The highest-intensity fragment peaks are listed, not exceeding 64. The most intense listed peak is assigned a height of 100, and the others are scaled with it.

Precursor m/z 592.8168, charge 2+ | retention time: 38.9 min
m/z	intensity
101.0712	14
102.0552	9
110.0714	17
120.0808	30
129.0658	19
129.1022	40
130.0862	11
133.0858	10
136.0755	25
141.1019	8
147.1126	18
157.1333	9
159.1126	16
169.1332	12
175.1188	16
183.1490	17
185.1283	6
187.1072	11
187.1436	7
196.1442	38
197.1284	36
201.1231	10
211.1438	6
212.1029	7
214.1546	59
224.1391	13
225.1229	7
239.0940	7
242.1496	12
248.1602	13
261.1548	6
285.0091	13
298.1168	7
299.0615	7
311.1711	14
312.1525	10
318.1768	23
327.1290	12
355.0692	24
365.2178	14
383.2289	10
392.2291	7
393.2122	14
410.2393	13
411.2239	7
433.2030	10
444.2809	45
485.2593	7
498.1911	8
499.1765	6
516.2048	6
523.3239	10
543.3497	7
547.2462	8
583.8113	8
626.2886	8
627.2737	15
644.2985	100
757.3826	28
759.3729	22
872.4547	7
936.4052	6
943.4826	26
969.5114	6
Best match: QISVLPNDGNK
Estimated confidence: almost certain
Mods: none
Elemental formula: C50H85N15O18
Calculated monoisotopic mass: 1183.6197 Da
Mass error: -0.6 ppm
Explained intensity: 54%
Backbone bonds with an ion: 8 of 10
Species: Drosophila melanogaster
Measured neutral mass: 1183.619 Da
Peak labels: {"101.0712": "a_1", "129.1022": "y_1-H2O", "130.0862": "y_1-NH3", "147.1126": "y_1", "159.1126": "int. SV-CO", "183.1490": "int. LP-CO", "187.1072": "int. SV", "201.1231": "int. IS", "211.1438": "int. LP", "212.1029": "int. PN", "214.1546": "a_2", "224.1391": "b_2-H2O", "225.1229": "b_2-NH3", "242.1496": "b_2", "261.1548": "y_2", "311.1711": "b_3-H2O", "312.1525": "b_3-NH3", "318.1768": "y_3", "327.1290": "int. PND", "410.2393": "b_4-H2O", "411.2239": "b_4-NH3", "433.2030": "y_4", "498.1911": "int. PNDGN", "523.3239": "b_5-H2O", "547.2462": "y_5", "583.8113": "parent-H2O^2", "626.2886": "y_6-H2O", "627.2737": "y_6-NH3", "644.2985": "y_6", "757.3826": "y_7", "943.4826": "y_9"}

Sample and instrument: Derived from Drosophila melanogaster. Enzymatic digestion was performed using trypsin. Acquisition: HCD on Q Exactive.